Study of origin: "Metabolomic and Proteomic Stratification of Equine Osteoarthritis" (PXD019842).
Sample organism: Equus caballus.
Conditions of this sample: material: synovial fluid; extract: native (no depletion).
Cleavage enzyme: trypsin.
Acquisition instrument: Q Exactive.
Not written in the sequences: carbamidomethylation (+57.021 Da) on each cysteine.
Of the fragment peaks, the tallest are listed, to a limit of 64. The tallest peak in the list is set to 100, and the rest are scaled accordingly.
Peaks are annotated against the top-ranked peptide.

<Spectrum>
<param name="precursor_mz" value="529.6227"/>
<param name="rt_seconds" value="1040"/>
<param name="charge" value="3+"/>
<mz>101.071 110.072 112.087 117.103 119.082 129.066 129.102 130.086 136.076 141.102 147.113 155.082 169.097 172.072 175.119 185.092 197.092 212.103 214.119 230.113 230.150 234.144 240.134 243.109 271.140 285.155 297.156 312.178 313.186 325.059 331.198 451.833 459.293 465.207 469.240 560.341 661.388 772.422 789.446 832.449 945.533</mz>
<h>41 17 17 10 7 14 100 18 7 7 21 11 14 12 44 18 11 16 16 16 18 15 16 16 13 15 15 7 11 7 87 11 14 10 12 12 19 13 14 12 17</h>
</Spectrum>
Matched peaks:
101.071: Q immonium
129.102: y1-18
130.086: y1-17
147.113: y1
172.072: b2
230.150: y4^2
234.144: y2
243.109: b3
285.155: internal-QGV
313.186: y3-18
331.198: y3
459.293: y4
560.341: y5
661.388: y6
772.422: y7-17
789.446: y7
945.533: y9
Call: NGAAISQGVQTTKPSK 0.99
Modifications: none; Formula: C66H115N21O24; Monoisotopic mass: 1585.8424 Da; Mass error: +2.4 ppm; Intensity explained: 57%; Measured neutral mass: 1585.846 Da